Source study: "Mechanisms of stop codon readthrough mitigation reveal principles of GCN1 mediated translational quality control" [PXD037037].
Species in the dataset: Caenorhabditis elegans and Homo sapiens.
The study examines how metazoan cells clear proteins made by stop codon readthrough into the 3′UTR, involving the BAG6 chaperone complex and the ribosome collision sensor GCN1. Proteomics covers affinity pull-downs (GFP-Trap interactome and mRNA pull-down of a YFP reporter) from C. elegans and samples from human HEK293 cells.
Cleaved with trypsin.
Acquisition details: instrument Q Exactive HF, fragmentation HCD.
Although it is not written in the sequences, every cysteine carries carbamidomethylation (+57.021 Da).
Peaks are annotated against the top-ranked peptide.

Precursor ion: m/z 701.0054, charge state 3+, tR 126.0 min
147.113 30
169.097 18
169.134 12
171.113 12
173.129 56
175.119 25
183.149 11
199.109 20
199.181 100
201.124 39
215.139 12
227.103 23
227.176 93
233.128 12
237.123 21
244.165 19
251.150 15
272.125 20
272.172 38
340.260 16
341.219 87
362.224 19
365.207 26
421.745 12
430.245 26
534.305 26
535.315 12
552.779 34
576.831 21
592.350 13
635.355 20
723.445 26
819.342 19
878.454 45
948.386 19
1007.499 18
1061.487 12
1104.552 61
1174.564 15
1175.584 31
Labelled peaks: 147.113 = y1; 171.113 = y3^2; 173.129 = a2; 201.124 = b2; 244.165 = y2; 341.219 = y3; 362.224 = y7^2; 723.445 = y7
Top candidate: SLYYGNMM(ox)SDVTPALTPPK (confidence 0.50) or SLYYGNM(ox)MSDVTPALTPPK (confidence 0.40)
Too few site-determining ions to place the modification firmly.
Protein match: Calnexin (cnx-1, P34652)